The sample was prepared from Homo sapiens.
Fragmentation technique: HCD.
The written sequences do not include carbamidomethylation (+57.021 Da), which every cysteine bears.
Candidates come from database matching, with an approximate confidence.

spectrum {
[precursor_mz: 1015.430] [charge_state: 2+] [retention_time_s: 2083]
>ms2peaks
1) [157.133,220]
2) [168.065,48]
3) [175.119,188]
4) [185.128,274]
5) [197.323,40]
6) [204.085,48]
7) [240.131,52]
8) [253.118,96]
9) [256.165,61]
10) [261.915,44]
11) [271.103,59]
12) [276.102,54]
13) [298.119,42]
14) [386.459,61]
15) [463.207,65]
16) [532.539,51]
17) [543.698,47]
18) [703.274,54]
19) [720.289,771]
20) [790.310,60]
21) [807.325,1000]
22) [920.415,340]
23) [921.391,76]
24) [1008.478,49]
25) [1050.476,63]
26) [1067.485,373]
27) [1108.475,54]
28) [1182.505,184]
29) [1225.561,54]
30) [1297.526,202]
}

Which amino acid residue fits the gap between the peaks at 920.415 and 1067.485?
Gap 147.070: phenylalanine (F), residue mass 147.068.

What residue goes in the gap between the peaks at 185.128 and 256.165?
gap=71.037; residue=alanine (A); residue mass=71.037

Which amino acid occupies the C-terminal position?
That is arginine (R).

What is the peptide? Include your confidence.
AIASDM(+15.99)QDDFISPCGACR
Posterior probability: 90%

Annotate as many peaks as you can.
157.133,a2
175.119,y1
185.128,b2
256.165,b3
276.102,int(M(+15.99)Q)
463.207,y4
720.289,y6
807.325,y7
920.415,y8
1067.485,y9
1182.505,y10
1297.526,y11

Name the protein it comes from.
Cytidine deaminase (CDA, P32320), residues 86 to 103.

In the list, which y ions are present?
y1, y4, y6, y7, y8, y9, y10 and y11.